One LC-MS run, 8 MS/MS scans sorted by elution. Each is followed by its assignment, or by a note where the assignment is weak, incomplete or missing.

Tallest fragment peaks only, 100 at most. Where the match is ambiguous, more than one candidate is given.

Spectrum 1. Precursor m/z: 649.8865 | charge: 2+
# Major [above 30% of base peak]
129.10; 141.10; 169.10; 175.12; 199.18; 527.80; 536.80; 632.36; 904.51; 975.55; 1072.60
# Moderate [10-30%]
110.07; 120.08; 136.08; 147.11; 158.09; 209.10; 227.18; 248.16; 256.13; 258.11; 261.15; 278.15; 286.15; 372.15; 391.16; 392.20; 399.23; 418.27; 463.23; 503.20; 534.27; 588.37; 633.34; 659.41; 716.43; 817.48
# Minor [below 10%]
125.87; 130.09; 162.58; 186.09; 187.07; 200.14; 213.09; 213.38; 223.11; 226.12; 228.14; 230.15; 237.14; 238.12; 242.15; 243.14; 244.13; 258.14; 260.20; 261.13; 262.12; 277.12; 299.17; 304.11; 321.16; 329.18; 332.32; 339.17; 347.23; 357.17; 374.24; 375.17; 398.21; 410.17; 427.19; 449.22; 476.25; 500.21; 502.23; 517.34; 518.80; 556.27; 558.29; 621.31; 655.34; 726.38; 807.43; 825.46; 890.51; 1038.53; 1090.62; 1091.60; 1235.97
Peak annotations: 147.11: y1, 248.16: y2, 347.23: y3, 418.27: y4, 588.37: y6, 659.41: y7, 716.43: y8, 817.48: y9, 904.51: y10, 975.55: y11, 1072.60: y12, 536.80: y12++, 227.18: b2, 129.10: y1-H2O, 130.09: y1-NH3, 230.15: y2-H2O, 527.80: y12-H2O++, 199.18: a2, 141.10: int. PA-CO, 169.10: int. PA, 238.12: int. PAS-H2O, 242.15: int. AAV, 256.13: int. PAS, 299.17: int. GAAV
Candidate: IIPASTGAAVAVTK [confident, 99%]
Chemical formula: C58H103N15O18
Calculated monoisotopic mass: 1297.7606 Da
Cleavages seen: 11 of 13
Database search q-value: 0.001
Precursor neutral mass: 1297.758 Da

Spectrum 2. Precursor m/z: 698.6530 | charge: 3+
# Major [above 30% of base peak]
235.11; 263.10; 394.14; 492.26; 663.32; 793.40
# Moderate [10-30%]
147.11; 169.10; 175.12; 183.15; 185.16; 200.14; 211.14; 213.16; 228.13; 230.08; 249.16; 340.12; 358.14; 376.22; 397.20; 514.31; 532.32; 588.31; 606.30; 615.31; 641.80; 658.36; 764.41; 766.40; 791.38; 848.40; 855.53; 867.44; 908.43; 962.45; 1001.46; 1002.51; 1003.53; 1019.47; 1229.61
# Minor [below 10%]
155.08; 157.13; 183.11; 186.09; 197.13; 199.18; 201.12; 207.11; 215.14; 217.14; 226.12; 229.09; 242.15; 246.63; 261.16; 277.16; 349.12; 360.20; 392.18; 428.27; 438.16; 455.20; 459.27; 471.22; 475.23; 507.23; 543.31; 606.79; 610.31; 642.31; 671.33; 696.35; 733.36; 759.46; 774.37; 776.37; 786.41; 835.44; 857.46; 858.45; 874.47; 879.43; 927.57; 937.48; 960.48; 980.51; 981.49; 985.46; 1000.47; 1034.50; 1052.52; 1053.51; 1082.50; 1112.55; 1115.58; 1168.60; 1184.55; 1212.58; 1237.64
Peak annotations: 175.12: y1, 492.26: y4, 246.63: y4++, 606.30: y5, 663.32: y6, 791.38: y7, 848.40: y8, 962.45: y9, 1019.47: y10, 1229.61: y12, 615.31: y12++, 263.10: b2, 394.14: b3, 507.23: b4, 475.23: y4-NH3, 1212.58: y12-NH3, 606.79: y12-NH3++, 235.11: a2, 229.09: int. GNG, 230.08: int. GGD, 358.14: int. QGGD
Candidate: DFMIQGGDPLGNGQGNPGYR picked at isotope +1 [fairly confident, 90%]; or DFMIQ(deam)GGDPLGNGQGNPGYR [doubtful, 10%]
Chemical formula: C89H133N27O30S
Calculated monoisotopic mass: 2091.9432 Da
Cleavages seen: 12 of 19
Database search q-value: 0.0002
Precursor neutral mass: 2092.937 Da (M+1 peak)

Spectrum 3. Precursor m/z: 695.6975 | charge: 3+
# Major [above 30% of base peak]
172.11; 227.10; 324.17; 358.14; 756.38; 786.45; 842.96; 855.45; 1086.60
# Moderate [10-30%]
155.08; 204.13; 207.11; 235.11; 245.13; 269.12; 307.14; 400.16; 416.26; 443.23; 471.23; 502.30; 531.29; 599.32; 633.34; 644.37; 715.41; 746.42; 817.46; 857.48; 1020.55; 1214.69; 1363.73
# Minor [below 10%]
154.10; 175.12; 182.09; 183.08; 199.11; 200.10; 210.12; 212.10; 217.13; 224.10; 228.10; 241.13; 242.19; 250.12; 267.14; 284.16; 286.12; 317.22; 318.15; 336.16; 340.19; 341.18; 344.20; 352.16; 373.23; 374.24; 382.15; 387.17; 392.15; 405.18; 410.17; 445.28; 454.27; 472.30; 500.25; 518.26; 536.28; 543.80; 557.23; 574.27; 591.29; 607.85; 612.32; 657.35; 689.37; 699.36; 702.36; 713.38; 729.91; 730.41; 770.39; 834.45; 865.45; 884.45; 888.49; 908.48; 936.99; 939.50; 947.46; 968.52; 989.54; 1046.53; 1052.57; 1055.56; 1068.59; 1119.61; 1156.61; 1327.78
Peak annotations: 204.13: y2, 317.22: y3, 374.24: y4, 445.28: y5, 502.30: y6, 633.34: y7, 746.42: y8, 817.46: y9, 888.49: y10, 989.54: y11, 1086.60: y12, 543.80: y12++, 1214.69: y13, 607.85: y13++, 1327.78: y14, 729.91: y15++, 842.96: y17++, 908.48: y18++, 936.99: y19++, 657.35: y20+++, 212.10: b3, 269.12: b4, 400.16: b5, 1068.59: y12-H2O, 834.45: y17-NH3++, 382.15: b5-H2O, 241.13: a4, 689.37: parent-H2O+++, 286.12: int. PGM, 341.18: int. PTAA, 358.14: int. MPE, 373.23: int. MLK, 454.27: int. PTAAI, 471.23: int. PEML, 599.32: int. PEMLK, 730.41: y15++ 13C
Candidate: GGPGMPEMLKPTAAIMGAGLGK picked at isotope +1 [confident, 99%]
Chemical formula: C90H154N24O26S3
Calculated monoisotopic mass: 2083.0628 Da
Cleavages seen: 18 of 21
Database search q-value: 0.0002
Precursor neutral mass: 2084.071 Da (M+1 peak)

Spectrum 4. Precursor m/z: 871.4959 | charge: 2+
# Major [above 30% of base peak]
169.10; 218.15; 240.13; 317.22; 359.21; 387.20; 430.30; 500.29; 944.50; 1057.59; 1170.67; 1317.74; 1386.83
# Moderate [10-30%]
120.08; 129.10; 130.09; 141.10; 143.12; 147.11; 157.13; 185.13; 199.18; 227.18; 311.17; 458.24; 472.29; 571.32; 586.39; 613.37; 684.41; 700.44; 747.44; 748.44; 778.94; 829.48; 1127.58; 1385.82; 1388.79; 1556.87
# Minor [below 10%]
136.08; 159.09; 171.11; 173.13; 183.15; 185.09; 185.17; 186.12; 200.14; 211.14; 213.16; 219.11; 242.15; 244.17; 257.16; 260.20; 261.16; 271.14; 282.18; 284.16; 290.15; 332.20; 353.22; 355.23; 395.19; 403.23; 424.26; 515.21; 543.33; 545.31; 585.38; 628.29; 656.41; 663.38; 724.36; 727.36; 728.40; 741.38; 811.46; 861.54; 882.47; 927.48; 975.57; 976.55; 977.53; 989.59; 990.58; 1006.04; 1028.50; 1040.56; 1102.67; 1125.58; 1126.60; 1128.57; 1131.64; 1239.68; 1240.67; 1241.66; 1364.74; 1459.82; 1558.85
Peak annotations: 147.11: y1, 218.15: y2, 317.22: y3, 430.30: y4, 586.39: y6, 700.44: y7, 829.48: y8, 944.50: y9, 1057.59: y10, 1170.67: y11, 1317.74: y12, 1388.79: y13, 1459.82: y14, 1556.87: y15, 778.94: y15++, 185.13: b2, 282.18: b3, 353.22: b4, 424.26: b5, 571.32: b6, 684.41: b7, 129.10: y1-H2O, 130.09: y1-NH3, 200.14: y2-H2O, 811.46: y8-H2O, 927.48: y9-NH3, 1040.56: y10-NH3, 157.13: a2, 543.33: a6, 656.41: a7, 141.10: int. PA-CO, 143.12: int. VA-CO, 169.10: int. PA, 171.11: int. VA, 183.15: int. IP-CO, 185.17: int. VI-CO, 199.18: int. LL-CO, 211.14: int. IP, 213.16: int. VI, 219.11: int. AF, 227.18: int. LL, 240.13: int. PAA, 261.16: int. FL, 271.14: int. NGV, 290.15: int. AAF, 332.20: int. AFL, 387.20: int. PAAF, 403.23: int. AAFL, 500.29: int. PAAFL, 613.37: int. PAAFLL, 120.08: imm F
Candidate: AIPAAFLLDENGVIVAK picked at isotope +1 [confident, 99%]
Chemical formula: C81H133N19O23
Calculated monoisotopic mass: 1739.9822 Da
Cleavages seen: 14 of 16
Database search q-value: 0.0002
Precursor neutral mass: 1740.977 Da (M+1 peak)

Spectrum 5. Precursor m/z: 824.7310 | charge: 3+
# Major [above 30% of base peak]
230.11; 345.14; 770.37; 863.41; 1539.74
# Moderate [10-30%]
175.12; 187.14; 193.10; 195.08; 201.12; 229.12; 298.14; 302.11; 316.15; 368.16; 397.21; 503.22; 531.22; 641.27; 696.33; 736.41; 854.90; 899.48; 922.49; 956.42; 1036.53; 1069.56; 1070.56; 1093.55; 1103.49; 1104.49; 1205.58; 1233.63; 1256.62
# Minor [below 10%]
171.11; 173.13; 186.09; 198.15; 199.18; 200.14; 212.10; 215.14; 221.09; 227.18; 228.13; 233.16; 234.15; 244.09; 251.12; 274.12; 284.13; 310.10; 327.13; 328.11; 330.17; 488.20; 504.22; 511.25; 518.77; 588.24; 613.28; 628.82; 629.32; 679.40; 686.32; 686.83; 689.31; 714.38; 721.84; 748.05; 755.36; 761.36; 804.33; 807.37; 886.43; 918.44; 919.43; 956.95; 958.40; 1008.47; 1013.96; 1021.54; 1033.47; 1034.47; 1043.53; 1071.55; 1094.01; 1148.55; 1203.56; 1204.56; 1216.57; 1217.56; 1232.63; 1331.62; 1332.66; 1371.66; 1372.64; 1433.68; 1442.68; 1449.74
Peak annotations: 234.15: y2, 397.21: y3, 511.25: y4, 696.33: y6, 956.42: y8, 1103.49: y9, 1216.57: y10, 221.09: b2, 368.16: b3, 807.37: y7-H2O, 193.10: a2, 1104.49: y9 13C
Candidate: GYFIDQSQSLNLFMENANYSK picked at isotope +3 [leaning, 80%]; or GYFIDQSQSLN(deam)LFMENANYSK picked at isotope +2 [doubtful, 5%]; or none of these [doubtful, 15%]
Precursor neutral mass: 2471.171 Da (M+3 peak)

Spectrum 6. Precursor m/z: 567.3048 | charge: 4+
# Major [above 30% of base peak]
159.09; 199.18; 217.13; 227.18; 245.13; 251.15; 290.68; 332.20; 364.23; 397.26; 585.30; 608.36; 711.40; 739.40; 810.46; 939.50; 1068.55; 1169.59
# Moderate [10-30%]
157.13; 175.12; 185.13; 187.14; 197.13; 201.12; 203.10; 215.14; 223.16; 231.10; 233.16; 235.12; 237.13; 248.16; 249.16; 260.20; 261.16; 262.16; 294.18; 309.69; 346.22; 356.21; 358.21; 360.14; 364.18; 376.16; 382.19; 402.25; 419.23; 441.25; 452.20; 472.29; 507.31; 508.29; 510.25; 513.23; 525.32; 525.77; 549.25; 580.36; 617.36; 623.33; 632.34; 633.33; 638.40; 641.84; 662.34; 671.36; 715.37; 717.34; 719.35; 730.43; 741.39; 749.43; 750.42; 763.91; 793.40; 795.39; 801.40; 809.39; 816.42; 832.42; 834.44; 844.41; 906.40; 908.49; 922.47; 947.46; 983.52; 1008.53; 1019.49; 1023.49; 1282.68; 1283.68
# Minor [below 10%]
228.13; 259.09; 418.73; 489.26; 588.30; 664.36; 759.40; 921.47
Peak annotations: 260.20: y2, 397.26: y3, 525.32: y4, 711.40: y5, 356.21: y5++, 810.46: y6, 939.50: y7, 1068.55: y8, 1169.59: y9, 585.30: y9++, 1282.68: y10, 641.84: y10++, 715.37: y11++, 763.91: y12++, 227.18: b2, 364.23: b3, 608.36: b5, 739.40: b6, 418.73: b7++, 983.52: b8, 507.31: y4-H2O, 508.29: y4-NH3, 922.47: y7-NH3, 525.77: y8-H2O++, 633.33: y10-NH3++, 346.22: b3-H2O, 199.18: a2, 580.36: a5, 187.14: int. LT-CO, 197.13: int. LT-H2O, 203.10: int. TE-CO, 215.14: int. LT, 217.13: int. PF-CO, 223.16: int. LH-CO, 231.10: int. TE, 233.16: int. FL-CO, 235.12: int. HP, 245.13: int. PF, 251.15: int. LH, 259.09: int. EE, 261.16: int. FL, 358.21: int. PFL, 360.14: int. TEE, 382.19: int. HPF, 452.20: int. WQH, 513.23: int. HPFM, 588.30: int. PFLTE, 717.34: int. PFLTEE, 159.09: imm W, 1283.68: y10 13C
Candidate: LLHPFMPFLTEEVWQHIK picked at isotope +1 [confident, 99%]
Chemical formula: C110H161N25O25S
Calculated monoisotopic mass: 2264.1816 Da
Cleavages seen: 14 of 17
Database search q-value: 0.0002
Precursor neutral mass: 2265.190 Da (M+1 peak)

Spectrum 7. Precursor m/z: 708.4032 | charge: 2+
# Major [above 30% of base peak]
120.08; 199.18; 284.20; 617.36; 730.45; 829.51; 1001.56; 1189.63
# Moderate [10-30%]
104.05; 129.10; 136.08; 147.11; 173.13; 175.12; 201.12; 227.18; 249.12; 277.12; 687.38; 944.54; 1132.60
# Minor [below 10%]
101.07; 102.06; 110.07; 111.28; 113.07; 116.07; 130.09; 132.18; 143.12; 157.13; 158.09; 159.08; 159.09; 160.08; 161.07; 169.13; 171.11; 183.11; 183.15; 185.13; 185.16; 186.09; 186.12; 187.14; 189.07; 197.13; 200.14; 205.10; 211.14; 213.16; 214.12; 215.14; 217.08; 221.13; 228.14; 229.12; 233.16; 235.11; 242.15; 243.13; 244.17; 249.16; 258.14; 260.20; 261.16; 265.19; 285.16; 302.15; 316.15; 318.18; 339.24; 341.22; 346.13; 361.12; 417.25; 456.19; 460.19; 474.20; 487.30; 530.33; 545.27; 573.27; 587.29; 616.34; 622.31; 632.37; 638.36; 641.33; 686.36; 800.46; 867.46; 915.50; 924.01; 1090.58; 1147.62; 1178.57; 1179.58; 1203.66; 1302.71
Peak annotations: 175.12: y1, 318.18: y2, 417.25: y3, 530.33: y4, 617.36: y5, 730.45: y6, 829.51: y7, 944.54: y8, 1001.56: y9, 1132.60: y10, 1189.63: y11, 1302.71: y12, 227.18: b2, 284.20: b3, 587.29: b6, 686.36: b7, 158.09: y1-NH3, 199.18: a2, 143.12: int. LG-CO, 161.07: int. GM-CO, 171.11: int. LG, 173.13: int. IS-CO, 183.11: int. IS-H2O, 185.16: int. VI-CO, 189.07: int. GM, 201.12: int. IS, 213.16: int. VI, 215.14: int. VE(me)-CO, 243.13: int. VE(me), 302.15: int. LGM, 361.12: int. GMGD, 104.05: imm M
Candidate: ILGMGDVISLVE(me)R [fairly confident, 90%]
Chemical formula: C62H110N16O19S
Calculated monoisotopic mass: 1414.7854 Da
Cleavages seen: 12 of 12
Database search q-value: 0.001
Precursor neutral mass: 1414.792 Da

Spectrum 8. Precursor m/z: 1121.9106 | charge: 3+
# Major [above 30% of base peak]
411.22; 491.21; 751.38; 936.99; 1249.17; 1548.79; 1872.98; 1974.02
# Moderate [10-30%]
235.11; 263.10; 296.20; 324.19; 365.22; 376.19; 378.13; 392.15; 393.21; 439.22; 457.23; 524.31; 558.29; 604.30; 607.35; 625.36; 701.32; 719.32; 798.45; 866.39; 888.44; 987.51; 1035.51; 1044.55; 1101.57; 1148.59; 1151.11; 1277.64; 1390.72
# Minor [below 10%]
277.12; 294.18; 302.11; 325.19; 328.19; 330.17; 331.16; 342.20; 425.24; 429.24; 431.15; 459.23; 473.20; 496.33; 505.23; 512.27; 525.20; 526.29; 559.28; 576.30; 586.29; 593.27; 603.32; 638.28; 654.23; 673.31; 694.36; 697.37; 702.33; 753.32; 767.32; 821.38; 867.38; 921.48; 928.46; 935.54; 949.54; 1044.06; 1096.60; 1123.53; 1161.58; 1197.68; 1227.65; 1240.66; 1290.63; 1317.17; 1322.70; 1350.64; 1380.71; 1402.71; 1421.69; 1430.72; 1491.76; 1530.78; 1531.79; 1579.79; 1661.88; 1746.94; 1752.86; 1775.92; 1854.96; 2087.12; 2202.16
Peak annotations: 294.18: y2, 365.22: y3, 694.36: y6, 751.38: y7, 376.19: y7++, 888.44: y8, 1035.51: y9, 1148.59: y10, 1277.64: y11, 1390.72: y12, 1491.76: y13, 1548.79: y14, 1661.88: y15, 1775.92: y16, 1872.98: y17, 936.99: y17++, 1974.02: y18, 987.51: y18++, 2087.12: y19, 1044.06: y19++, 2202.16: y20, 1101.57: y20++, 1151.11: y21++, 1249.17: y23++, 1322.70: y24++, 342.20: b3, 457.23: b4, 604.30: b5, 719.32: b6, 866.39: b7, 1161.58: b10, 1530.78: y14-H2O, 1531.79: y14-NH3, 1854.96: y17-H2O, 1240.66: y23-NH3++, 324.19: b3-H2O, 439.22: b4-H2O, 586.29: b5-H2O, 701.32: b6-H2O, 429.24: a4, 576.30: a5, 235.11: int. DF-CO, 263.10: int. DF, 296.20: int. PVV, 325.19: int. PNI, 328.19: int. VLD, 330.17: int. DIT, 378.13: int. DFD, 411.22: int. PVVD, 459.23: int. DFPV, 491.21: int. LDFD, 524.31: int. PVVDI, 525.20: int. DFDF, 625.36: int. PVVDIT
Candidate: EVLDFDFPVVDITPNIGTLELFHGPTMAFK picked at isotope +1 [confident, 99%]
Chemical formula: C158H236N34O45S
Calculated monoisotopic mass: 3361.6945 Da
Cleavages seen: 23 of 29
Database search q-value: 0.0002
Precursor neutral mass: 3362.710 Da (M+1 peak)

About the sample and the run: Sample: Maribacter sp. MAR_2009_72. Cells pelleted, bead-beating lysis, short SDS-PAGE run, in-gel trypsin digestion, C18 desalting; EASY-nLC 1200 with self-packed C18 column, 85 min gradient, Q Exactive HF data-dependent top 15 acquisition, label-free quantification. Digestion protease: trypsin. Peptides were fragmented with HCD and the spectra were recorded on Q Exactive HF.